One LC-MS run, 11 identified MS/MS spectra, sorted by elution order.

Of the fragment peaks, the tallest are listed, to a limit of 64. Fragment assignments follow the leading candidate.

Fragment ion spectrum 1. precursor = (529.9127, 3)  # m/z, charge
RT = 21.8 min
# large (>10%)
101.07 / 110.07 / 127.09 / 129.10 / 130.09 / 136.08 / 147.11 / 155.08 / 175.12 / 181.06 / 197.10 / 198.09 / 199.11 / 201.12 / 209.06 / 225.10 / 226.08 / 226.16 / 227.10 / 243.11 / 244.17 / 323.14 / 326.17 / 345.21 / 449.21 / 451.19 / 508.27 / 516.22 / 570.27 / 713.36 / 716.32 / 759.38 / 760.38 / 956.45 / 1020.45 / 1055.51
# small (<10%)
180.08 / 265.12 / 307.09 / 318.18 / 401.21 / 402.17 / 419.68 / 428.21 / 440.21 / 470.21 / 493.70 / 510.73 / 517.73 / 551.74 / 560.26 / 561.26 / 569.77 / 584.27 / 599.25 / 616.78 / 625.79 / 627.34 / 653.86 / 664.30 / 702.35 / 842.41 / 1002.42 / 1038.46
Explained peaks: 101.07: a(1)+, 110.07: immonium H, 129.10: y(1)-H2O+, 130.09: y(1)-NH3+, 136.08: immonium Y, 147.11: y(1)+, 225.10: b(2)-H2O+, 226.08: b(2)-NH3+, 226.16: y(2)-H2O+, 243.11: b(2)+, 244.17: y(2)+, 323.14: b(3)-NH3+, 326.17: internal PEV, 345.21: y(3)+, 402.17: internal HYT, 440.21: internal NPEV, 449.21: y(12)+++, 451.19: b(4)-H2O+, 508.27: y(4)+, 510.73: y(9)++, 560.26: y(10)++, 627.34: y(5)-H2O+, 664.30: b(6)-H2O+, 702.35: y(6)+, 759.38: y(7)+, 842.41: y(8)-CH4SO+, 956.45: y(9)-CH4SO+, 1020.45: y(9)+
Top candidate: QNPEVNM[Oxidation]GGHYTPK
Confidence: 99%
Alternatives: none in contention
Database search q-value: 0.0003

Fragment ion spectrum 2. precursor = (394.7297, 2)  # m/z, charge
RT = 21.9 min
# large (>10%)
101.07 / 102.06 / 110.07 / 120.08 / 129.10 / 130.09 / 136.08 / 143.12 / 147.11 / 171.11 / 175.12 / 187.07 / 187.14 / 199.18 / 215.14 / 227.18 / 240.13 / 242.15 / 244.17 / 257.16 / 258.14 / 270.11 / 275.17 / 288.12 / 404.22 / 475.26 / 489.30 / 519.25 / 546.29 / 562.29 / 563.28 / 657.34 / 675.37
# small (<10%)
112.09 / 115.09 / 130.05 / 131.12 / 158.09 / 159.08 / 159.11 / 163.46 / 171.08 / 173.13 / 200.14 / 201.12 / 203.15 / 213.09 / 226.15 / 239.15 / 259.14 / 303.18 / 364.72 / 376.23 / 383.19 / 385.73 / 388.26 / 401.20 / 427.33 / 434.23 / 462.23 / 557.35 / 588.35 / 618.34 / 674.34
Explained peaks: 101.07: immonium Q, 102.06: immonium E, 129.10: y(1)-H2O+, 130.09: y(1)-NH3+, 143.12: a(2)+, 147.11: y(1)+, 171.11: b(2)+, 257.16: y(2)-H2O+, 258.14: y(2)-NH3+, 270.11: internal GET-H2O, 275.17: y(2)+, 288.12: internal GET, 383.19: b(4)-H2O+, 388.26: y(3)+, 401.20: b(4)+, 489.30: y(4)+, 618.34: y(5)+, 675.37: y(6)+
Top candidate: LGETLQK
Confidence: 99%
Alternatives: none in contention
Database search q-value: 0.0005

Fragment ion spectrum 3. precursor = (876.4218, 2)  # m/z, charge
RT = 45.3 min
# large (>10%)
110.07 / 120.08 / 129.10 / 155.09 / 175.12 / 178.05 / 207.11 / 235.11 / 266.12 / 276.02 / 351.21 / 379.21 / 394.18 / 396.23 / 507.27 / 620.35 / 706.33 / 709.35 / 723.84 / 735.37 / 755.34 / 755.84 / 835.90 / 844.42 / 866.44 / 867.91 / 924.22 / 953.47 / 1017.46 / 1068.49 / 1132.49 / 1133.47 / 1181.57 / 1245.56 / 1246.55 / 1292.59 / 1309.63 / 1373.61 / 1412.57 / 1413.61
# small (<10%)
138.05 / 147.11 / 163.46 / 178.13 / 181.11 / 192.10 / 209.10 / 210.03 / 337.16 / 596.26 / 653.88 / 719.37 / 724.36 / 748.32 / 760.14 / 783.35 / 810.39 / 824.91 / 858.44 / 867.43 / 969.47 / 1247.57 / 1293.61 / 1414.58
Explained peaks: 110.07: immonium H, 120.08: immonium F, 175.12: y(1)+, 266.12: internal GAH, 337.16: internal AHQ, 379.21: b(4)+, 394.18: internal GAHQ, 507.27: b(5)+, 620.35: b(6)+, 719.37: y(7)-CH4SO+, 723.84: y(13)-CH4SO++, 735.37: b(7)+, 755.84: y(13)++, 783.35: y(7)+, 844.42: parent-CH4SO++, 867.43: parent-H2O++, 867.91: parent-NH3++, 953.47: y(9)-CH4SO+, 969.47: b(9)+, 1017.46: y(9)+, 1068.49: y(10)-CH4SO+, 1132.49: y(10)+, 1181.57: y(11)-CH4SO+, 1245.56: y(11)+, 1309.63: y(12)-CH4SO+, 1373.61: y(12)+
Top candidate: LGAHQLDSFSSSM[Oxidation]TVR
Confidence: 90%
Alternatives: none in contention
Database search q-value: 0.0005

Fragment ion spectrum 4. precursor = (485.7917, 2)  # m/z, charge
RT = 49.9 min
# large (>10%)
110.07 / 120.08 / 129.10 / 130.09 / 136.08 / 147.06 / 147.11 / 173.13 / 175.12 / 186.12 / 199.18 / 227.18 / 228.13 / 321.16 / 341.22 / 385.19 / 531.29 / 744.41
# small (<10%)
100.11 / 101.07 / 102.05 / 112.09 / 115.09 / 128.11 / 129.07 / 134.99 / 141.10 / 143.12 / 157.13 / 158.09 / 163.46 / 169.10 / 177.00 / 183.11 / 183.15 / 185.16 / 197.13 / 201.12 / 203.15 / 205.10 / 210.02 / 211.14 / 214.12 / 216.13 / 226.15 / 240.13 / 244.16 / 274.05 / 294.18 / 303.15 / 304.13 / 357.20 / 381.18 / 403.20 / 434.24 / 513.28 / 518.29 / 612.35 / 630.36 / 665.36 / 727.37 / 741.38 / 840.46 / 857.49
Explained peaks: 129.10: y(1)-H2O+, 130.09: y(1)-NH3+, 147.11: y(1)+, 183.15: internal PL-CO, 186.12: internal NV-CO, 197.13: internal VP, 199.18: a(2)+, 211.14: internal PL, 214.12: internal NV, 227.18: b(2)+, 228.13: internal LN, 303.15: y(2)-H2O+, 304.13: y(2)-NH3+, 321.16: y(2)+, 341.22: b(3)+, 385.19: internal PLC[+71.0371], 434.24: y(3)+, 513.28: y(4)-H2O+, 531.29: y(4)+, 630.36: y(5)+, 744.41: y(6)+, 840.46: y(7)-NH3+, 857.49: y(7)+
Top candidate: ILNVPLC[+71.0371]K
Confidence: 90%
Alternatives: none in contention

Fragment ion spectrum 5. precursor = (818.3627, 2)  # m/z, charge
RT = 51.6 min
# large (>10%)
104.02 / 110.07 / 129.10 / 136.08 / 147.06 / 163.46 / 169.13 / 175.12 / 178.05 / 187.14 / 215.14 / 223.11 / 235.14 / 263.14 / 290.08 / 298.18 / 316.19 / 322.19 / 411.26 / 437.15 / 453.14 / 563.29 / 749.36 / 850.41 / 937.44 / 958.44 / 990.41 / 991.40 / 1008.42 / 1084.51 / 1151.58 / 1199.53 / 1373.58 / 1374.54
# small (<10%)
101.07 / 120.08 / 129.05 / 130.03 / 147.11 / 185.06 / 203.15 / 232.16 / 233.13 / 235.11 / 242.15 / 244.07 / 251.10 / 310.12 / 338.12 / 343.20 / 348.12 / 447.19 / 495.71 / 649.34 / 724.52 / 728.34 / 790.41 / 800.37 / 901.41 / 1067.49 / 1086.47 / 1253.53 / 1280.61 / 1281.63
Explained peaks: 120.08: immonium F, 136.08: immonium Y, 175.12: y(1)+, 235.11: internal FS, 235.14: a(2)+, 263.14: b(2)+, 290.08: internal C[+71.0371]D, 310.12: internal YC[+71.0371]-CO, 338.12: internal YC[+71.0371], 437.15: internal C[+71.0371]DF, 453.14: internal YC[+71.0371]D, 563.29: y(4)+, 749.36: y(6)+, 850.41: y(7)+, 937.44: y(8)+, 1067.49: y(9)-NH3+, 1084.51: y(9)+, 1199.53: y(10)+, 1373.58: y(11)+
Top candidate: VYC[+71.0371]DFSTGETC[+71.0371]IR
Confidence: 90%
Alternatives: none in contention

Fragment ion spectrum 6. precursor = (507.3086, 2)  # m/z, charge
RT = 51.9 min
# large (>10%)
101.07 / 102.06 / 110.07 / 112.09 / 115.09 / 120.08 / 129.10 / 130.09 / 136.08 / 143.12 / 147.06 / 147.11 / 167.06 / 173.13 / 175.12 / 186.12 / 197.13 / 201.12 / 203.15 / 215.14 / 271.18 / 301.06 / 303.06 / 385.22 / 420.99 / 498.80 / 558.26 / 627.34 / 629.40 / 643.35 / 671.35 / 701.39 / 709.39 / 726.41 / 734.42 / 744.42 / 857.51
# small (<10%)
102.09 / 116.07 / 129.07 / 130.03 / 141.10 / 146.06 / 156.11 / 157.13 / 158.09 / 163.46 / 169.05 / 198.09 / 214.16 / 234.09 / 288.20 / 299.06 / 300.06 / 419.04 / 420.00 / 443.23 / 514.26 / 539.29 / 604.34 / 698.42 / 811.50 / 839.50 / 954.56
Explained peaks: 102.06: immonium E, 112.09: immonium R-NH3, 158.09: y(1)-NH3+, 175.12: y(1)+, 271.18: y(2)-NH3+, 288.20: y(2)+, 385.22: b(3)+, 498.80: parent-NH3++, 514.26: b(4)+, 627.34: b(5)+, 629.40: y(5)+, 698.42: a(6)+, 709.39: b(6)-NH3+, 726.41: b(6)+, 744.42: y(6)+, 811.50: a(7)+, 839.50: b(7)+, 857.51: y(7)+
Top candidate: RLDELVLR
Confidence: 99%
Alternatives: none in contention
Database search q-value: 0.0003

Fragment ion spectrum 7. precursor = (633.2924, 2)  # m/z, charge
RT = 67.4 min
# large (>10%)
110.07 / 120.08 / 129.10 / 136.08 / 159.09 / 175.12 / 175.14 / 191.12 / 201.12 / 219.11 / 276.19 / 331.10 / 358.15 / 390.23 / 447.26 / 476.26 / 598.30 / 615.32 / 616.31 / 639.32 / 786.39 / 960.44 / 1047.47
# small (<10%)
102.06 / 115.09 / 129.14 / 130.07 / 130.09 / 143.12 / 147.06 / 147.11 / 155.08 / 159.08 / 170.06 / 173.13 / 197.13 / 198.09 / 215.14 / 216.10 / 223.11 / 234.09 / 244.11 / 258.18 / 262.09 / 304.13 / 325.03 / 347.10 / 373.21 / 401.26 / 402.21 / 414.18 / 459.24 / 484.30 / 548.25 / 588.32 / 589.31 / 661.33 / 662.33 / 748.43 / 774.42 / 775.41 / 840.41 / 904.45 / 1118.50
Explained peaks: 120.08: immonium F, 136.08: immonium Y, 155.08: internal GP, 175.12: y(1)+, 191.12: a(2)+, 219.11: b(2)+, 234.09: internal SC[+71.0371]-CO, 262.09: internal SC[+71.0371], 402.21: y(3)-NH3+, 459.24: y(4)-NH3+, 476.26: y(4)+, 639.32: y(5)+, 786.39: y(6)+, 960.44: y(7)+, 1047.47: y(8)+, 1118.50: y(9)+
Top candidate: FASC[+71.0371]FYGPFR
Confidence: 90%
Alternatives: none in contention

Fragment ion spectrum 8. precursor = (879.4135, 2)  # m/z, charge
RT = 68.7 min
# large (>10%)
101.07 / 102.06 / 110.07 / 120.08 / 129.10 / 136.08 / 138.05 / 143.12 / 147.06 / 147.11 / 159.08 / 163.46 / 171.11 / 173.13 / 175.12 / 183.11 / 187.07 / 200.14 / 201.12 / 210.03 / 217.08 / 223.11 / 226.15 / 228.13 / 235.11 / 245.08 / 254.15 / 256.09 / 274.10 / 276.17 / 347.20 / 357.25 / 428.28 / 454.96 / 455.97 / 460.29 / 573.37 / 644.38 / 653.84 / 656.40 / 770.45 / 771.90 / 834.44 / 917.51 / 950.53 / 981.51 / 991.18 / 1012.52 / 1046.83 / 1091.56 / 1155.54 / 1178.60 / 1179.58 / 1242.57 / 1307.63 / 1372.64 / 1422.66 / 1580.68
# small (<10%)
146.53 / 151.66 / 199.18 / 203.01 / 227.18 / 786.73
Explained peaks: 102.06: immonium E, 120.08: immonium F, 143.12: a(2)+, 171.11: b(2)+, 175.12: y(1)+, 254.15: b(3)-H2O+, 274.10: internal GTD, 276.17: y(2)+, 347.20: y(3)+, 460.29: y(4)+, 573.37: y(5)+, 770.45: y(7)-CH4SO+, 834.44: y(7)+, 981.51: y(8)+, 1091.56: y(9)-CH4SO+, 1155.54: y(9)+, 1178.60: y(10)-CH4SO+, 1242.57: y(10)+, 1422.66: y(12)-CH4SO+
Top candidate: LGTDESC[+71.0371]FNM[+15.9949]ILATR
Confidence: 90%
Alternatives: none in contention

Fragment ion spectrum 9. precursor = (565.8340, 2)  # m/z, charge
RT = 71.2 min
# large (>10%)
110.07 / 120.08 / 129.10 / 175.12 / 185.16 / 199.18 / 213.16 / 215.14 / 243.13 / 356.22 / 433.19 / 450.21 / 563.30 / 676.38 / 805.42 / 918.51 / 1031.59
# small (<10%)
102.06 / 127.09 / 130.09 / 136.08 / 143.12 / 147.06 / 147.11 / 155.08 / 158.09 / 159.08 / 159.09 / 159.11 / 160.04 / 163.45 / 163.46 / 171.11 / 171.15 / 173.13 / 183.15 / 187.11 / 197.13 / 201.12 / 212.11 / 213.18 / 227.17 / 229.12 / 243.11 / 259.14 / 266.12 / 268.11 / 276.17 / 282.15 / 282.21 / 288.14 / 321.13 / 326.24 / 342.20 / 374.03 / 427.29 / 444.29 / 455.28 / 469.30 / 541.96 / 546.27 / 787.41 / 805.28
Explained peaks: 158.09: y(1)-NH3+, 175.12: y(1)+, 185.16: a(2)+, 199.18: internal LI-CO, 213.16: b(2)+, 215.14: internal IE-CO, 227.17: internal LI, 243.13: internal IE, 259.14: y(2)-NH3+, 276.17: y(2)+, 282.15: y(4)++, 288.14: internal LC[+71.0371], 326.24: b(3)+, 356.22: internal LIE, 427.29: a(4)+, 433.19: y(3)-NH3+, 450.21: y(3)+, 455.28: b(4)+, 469.30: internal LIEI, 546.27: y(4)-NH3+, 563.30: y(4)+, 676.38: y(5)+, 787.41: y(6)-H2O+, 805.42: y(6)+, 918.51: y(7)+, 1031.59: y(8)+
Top candidate: VLIEILC[+71.0371]TR
Confidence: 90%
Alternatives: none in contention

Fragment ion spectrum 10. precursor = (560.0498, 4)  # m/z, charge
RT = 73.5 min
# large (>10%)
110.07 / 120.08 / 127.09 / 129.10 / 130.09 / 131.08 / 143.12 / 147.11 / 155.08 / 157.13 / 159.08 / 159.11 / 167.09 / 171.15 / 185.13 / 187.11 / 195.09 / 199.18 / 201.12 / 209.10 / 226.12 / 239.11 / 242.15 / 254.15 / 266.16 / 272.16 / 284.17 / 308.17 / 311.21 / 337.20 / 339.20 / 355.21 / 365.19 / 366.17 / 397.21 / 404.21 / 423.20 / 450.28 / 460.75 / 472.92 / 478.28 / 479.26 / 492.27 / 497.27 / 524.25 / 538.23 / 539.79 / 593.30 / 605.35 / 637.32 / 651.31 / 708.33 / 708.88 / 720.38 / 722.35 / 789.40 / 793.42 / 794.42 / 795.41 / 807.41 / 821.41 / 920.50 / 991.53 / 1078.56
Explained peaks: 110.07: immonium H, 127.09: internal PG-CO, 129.10: y(1)-H2O+, 130.09: y(1)-NH3+, 131.08: internal SA-CO, 143.12: a(2)+, 147.11: y(1)+, 155.08: internal PG, 157.13: internal AL-CO, 159.08: internal SA, 167.09: internal GH-CO, 185.13: internal AL, 195.09: internal GH, 201.12: internal LS, 209.10: internal HA, 226.12: internal PGA, 242.15: internal GAL, 254.15: internal ALS-H2O, 266.16: y(2)-H2O+, 272.16: internal ALS, 284.17: y(2)+, 308.17: internal GHL, 337.20: y(3)-H2O+, 339.20: internal LPGA, 355.21: y(3)+, 365.19: b(4)+, 366.17: internal HLD, 404.21: y(7)++, 423.20: internal GHLD, 450.28: a(5)+, 460.75: y(8)++, 472.92: y(14)+++, 478.28: b(5)+, 492.27: y(4)+, 497.27: internal PGALSA, 539.79: y(10)++, 593.30: b(6)+, 605.35: y(5)+, 708.33: b(7)+, 708.88: y(14)++, 720.38: y(6)+, 789.40: y(7)-H2O+, 793.42: a(8)+, 807.41: y(7)+, 821.41: b(8)+, 920.50: y(8)+, 991.53: y(9)+, 1078.56: y(10)+
Top candidate: AVGHLDDLPGALSALSDLHAHK
Confidence: 99%
Alternatives: none in contention
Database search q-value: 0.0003

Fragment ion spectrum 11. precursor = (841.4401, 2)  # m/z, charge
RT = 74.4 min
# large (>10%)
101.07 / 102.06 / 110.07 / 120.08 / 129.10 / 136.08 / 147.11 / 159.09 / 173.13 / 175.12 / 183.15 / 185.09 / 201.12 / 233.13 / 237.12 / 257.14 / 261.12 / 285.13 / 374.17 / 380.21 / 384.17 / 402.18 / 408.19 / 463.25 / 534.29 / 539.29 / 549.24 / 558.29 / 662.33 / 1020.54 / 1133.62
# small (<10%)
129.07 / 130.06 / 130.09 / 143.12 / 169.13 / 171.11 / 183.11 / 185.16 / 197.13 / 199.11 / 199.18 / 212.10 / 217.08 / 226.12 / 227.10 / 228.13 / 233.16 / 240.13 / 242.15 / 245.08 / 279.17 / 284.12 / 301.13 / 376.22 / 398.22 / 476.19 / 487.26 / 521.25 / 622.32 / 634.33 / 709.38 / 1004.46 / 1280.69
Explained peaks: 101.07: immonium Q, 102.06: immonium E, 110.07: immonium H, 120.08: immonium F, 129.10: y(1)-H2O+, 130.09: y(1)-NH3+, 136.08: immonium Y, 147.11: y(1)+, 199.11: internal PE-CO, 227.10: internal PE, 237.12: a(2)+, 257.14: internal HF-CO, 285.13: internal HF, 301.13: internal YH, 374.17: internal PEF, 376.22: y(3)+, 384.17: b(3)-H2O+, 398.22: internal HFL, 402.18: b(3)+, 463.25: y(4)+, 487.26: internal FLPE, 521.25: a(4)+, 534.29: y(5)+, 549.24: b(4)+, 558.29: internal PEFLA, 662.33: b(5)+, 709.38: y(12)++, 1020.54: y(9)+, 1133.62: y(10)+, 1280.69: y(11)+
Top candidate: TYHFLPEFLASTQK
Confidence: 90%
Alternatives: none in contention
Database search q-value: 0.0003

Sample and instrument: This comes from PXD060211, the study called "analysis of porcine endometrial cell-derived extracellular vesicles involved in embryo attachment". The sample analysed here came from Sus scrofa domesticus. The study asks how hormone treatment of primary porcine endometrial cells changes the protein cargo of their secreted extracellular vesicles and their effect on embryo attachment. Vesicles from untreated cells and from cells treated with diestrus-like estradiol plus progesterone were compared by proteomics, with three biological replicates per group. Experimental condition: strain: primary endometrial cells; material: extracellular vesicles from cell culture medium; medium: DMEM without fetal bovine serum. The enzyme used for digestion was trypsin. MS instrument: Q Exactive.